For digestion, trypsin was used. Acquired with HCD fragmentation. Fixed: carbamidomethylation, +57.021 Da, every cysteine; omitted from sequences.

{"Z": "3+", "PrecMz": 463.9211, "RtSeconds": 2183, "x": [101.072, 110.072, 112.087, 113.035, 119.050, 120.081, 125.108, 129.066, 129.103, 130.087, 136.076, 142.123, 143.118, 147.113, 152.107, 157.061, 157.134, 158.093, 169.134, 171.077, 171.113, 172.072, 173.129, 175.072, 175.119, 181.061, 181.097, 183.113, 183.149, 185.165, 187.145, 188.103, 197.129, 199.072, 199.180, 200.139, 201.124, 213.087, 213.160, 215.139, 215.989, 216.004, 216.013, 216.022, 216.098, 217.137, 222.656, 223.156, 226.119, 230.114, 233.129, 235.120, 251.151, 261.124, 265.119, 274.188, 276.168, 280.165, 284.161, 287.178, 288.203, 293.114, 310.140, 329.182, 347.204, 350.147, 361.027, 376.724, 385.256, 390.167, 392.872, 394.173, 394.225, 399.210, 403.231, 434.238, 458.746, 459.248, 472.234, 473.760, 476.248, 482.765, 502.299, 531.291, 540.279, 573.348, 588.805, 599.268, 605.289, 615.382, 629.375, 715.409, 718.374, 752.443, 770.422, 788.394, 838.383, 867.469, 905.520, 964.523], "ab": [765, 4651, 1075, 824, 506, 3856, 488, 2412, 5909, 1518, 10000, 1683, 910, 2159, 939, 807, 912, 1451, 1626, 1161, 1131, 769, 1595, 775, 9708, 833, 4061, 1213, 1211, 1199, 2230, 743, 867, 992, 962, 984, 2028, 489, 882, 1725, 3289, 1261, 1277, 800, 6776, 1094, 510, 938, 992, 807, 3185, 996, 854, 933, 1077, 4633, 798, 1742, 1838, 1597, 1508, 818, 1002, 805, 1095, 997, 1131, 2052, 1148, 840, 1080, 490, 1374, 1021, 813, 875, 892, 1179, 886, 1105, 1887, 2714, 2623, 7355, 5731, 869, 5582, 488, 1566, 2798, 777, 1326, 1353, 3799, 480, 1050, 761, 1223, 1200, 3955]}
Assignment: TNLPPDHLVEVR
How sure: 99%
Modified residues: none
Bonds covered: 10 of 11
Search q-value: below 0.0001
From protein: Oxysterol-binding protein-related protein 11 (OSBPL11, Q9BXB4)
Residues: 210-221
Taxon: Homo sapiens
Neutral mass: 1388.741 Da
Order taken from the database: T1-N2
Peak annotations: 110.072 -> immonium H; 112.087 -> immonium R-NH3; 158.093 -> y1-NH3; 175.119 -> y1; 188.103 -> a2; 199.072 -> b2-NH3; 216.098 -> b2; 274.188 -> y2; 310.140 -> PPD internal; 329.182 -> b3; 350.147 -> PDH internal; 376.724 -> y6 2+; 403.231 -> y3; 434.238 -> y7 2+; 473.760 -> y8-H2O 2+; 482.765 -> y8 2+; 502.299 -> y4; 531.291 -> y9 2+; 615.382 -> y5; 752.443 -> y6; 867.469 -> y7; 964.523 -> y8